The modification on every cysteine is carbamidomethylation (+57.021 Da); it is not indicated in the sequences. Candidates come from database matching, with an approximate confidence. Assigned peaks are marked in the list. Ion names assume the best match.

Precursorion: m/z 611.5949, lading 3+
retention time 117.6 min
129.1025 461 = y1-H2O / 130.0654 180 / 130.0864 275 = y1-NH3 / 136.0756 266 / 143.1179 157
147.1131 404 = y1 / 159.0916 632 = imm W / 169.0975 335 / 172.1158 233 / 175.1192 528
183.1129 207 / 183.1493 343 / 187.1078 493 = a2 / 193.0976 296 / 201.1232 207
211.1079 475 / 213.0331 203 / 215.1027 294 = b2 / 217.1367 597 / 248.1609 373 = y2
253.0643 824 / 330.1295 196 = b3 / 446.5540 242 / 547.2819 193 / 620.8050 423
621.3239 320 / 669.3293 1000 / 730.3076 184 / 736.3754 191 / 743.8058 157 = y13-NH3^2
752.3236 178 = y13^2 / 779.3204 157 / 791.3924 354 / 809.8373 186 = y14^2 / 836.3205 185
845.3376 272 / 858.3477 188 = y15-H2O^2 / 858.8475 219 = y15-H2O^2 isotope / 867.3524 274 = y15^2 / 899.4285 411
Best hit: VDDWAAETATWTAETK with a calcium ion in place of two protons (+37.947 Da) (unlocalised), 40%; or something else, 60%

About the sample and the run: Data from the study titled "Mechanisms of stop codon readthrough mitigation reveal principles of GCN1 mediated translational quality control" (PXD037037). The study's record names Caenorhabditis elegans and Homo sapiens. Enzyme: trypsin. Instrument = Q Exactive HF; fragmentation = HCD.